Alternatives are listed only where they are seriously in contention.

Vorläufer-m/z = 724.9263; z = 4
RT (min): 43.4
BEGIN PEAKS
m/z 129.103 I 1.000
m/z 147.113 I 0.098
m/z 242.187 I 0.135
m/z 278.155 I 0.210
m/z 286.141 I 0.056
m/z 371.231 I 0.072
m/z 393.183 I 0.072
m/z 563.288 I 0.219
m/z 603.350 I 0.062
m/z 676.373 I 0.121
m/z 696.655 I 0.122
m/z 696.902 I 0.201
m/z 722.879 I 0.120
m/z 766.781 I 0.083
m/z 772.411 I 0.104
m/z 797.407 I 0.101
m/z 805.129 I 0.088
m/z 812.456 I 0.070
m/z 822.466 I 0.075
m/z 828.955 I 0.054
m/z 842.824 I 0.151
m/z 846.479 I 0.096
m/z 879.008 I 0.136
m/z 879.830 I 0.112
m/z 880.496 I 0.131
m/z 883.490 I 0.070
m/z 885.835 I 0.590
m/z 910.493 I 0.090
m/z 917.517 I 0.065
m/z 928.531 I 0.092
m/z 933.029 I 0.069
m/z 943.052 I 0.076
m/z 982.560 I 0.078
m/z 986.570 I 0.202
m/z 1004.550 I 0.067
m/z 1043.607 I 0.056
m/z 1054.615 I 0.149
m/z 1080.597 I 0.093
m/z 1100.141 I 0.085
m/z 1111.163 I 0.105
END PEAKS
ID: LKELDVNLSKLLREQLSAGLIGIDMK, probability 99%
PTMs: none
Precursor error: +10.1 ppm
Share of listed intensity explained: 80%
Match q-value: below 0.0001
From protein: Phosphoenolpyruvate synthase (DVU_1833, Q72B07)
Protein's organism: Nitratidesulfovibrio vulgaris
Order not fixed by the main ion series: L12-L16, G22-I23
Ion assignments: {"y1-H2O": 129.103, "y24+++": 885.835, "y5": 563.288, "y2": 278.155, "y18++": 986.570, "y25++++ 13C": 696.902, "y23+++": 842.824, "b19++": 1054.615, "y16++": 879.008, "b2": 242.187, "y25++++": 696.655, "y6": 676.373, "b20++": 1111.163, "y1": 147.113, "y8": 846.479, "y25+++": 928.531, "y22+++": 805.129, "y20++": 1100.141, "y21+++": 766.781, "y17++": 943.052, "y15++": 822.466, "b3": 371.231, "y3": 393.183, "b7": 812.456, "y10": 1004.550, "y9": 917.517, "int(GID)": 286.141}

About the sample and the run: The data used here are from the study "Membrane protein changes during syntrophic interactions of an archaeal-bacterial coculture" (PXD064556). Organisms in this study: Nitratidesulfovibrio vulgaris str. Hildenborough and Methanococcus maripaludis S2. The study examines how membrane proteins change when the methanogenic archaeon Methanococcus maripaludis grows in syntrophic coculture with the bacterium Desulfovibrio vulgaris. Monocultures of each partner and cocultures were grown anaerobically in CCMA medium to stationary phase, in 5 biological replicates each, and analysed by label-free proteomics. Conditions of this sample: material: whole cells; medium: CCMA medium, anaerobic, 37 °C; time: stationary phase. The enzyme used for digestion was trypsin. Instrument: Orbitrap Exploris 480 (fragmentation by HCD).